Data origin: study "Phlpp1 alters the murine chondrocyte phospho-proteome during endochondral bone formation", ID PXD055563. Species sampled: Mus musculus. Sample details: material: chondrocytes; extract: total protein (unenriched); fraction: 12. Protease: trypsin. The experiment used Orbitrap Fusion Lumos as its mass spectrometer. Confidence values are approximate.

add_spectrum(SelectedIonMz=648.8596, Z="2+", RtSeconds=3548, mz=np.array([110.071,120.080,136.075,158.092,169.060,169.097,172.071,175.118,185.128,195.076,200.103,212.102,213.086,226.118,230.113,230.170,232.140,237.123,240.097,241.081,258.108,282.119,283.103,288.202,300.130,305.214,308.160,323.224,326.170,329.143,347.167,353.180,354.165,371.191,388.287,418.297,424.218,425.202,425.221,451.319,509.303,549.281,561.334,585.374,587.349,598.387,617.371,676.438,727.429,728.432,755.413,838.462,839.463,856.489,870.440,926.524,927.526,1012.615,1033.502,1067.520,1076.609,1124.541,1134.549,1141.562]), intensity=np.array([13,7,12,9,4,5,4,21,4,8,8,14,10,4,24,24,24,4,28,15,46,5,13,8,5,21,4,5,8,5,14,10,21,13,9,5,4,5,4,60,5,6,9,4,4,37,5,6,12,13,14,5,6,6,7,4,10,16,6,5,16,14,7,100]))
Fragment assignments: 120.08 is immonium F, 230.11 is a2, 240.10 is b2-H2O, 241.08 is b2-NH3, 258.11 is b2, 305.21 is cleaved tag, 329.14 is internal AQE, 353.18 is b3-H2O, 354.17 is b3-NH3, 371.19 is b3, 424.22 is b4-H2O, 425.20 is b4-NH3, 451.32 is y1, 598.39 is y2, 727.43 is y3, 838.46 is y4-NH3, 839.46 is y4-NH3 M+1, 926.52 is y5
First choice: QEIAQEFK[+304.2071] 99%
Molecular formula: C52[13C]7H94N12[15N]2O18
Calculated monoisotopic mass: 1295.7046 Da
Mass error: +0.0 ppm
Bond coverage: 5 of 7
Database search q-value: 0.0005
Species: Mus musculus
Order not shown by the fragments: Q1-E2, A4-Q5